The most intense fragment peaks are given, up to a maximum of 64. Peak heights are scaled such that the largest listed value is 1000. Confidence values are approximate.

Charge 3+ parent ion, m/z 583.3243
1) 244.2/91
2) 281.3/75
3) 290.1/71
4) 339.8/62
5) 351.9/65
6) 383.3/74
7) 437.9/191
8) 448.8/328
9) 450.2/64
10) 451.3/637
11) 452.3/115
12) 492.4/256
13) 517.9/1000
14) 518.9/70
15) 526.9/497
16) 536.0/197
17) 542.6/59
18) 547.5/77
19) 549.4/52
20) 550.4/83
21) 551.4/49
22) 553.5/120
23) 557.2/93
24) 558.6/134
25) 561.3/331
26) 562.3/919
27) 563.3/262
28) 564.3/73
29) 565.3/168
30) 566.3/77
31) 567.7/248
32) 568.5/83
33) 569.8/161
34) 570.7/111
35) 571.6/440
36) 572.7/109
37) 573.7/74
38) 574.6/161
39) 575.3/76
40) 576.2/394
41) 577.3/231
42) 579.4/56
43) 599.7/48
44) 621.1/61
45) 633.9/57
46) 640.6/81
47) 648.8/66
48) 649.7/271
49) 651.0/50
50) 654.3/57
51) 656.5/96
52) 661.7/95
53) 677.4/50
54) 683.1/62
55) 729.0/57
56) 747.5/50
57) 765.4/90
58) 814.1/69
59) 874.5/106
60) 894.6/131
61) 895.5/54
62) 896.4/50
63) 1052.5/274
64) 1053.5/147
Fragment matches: 451.3 -> y(1) | 579.4 -> y(2) | 339.8 -> y(3)^2 | 547.5 -> b(2) | 448.8 -> b(5)^2 | 536.0 -> b(7)^2 | 649.7 -> b(9)^2 | 561.3 -> y(2)-H2O | 562.3 -> y(2)-NH3 | 1052.5 -> b(7)-H2O | 526.9 -> b(7)-H2O^2 | 576.2 -> b(8)-H2O^2 | 640.6 -> b(9)-H2O^2 | 492.4 -> y(6)^2 or b(6)^2 | 765.4 -> y(4) or b(4) | 452.3 -> y(1) M+1 | 563.3 -> y(2)-NH3 M+1 | 1053.5 -> b(7)-H2O M+1
Suggested sequence: (tmtpro)-IESMMSSVQK(tmtpro)
Est. probability: 0.99
Elemental formula: C62[13C]14H132N14[15N]4O23S2; Monoisotopic mass: 1746.9505 Da; Backbone bonds with an ion: 5 of 9; Protein's organism: Homo sapiens; Neutral mass: 1746.951 Da; Order not fixed by the main ion series: I1-E2, S3-M5

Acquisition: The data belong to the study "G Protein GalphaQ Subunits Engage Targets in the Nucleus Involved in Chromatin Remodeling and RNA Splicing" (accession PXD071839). Material from Homo sapiens was analysed. Experimental condition: strain: HEK293A; material: cells; extract: streptavidin pulldown of biotinylated proteins; multiplexed conditions: Galphaq(Q209L)-TurboID, Galphaq(wild type)-TurboID, TurboID-CaaX control. Digestion was done with trypsin. Instrument: Orbitrap Fusion; fragmentation: CID. Low-resolution MS/MS; allow 0.5 m/z on fragment masses.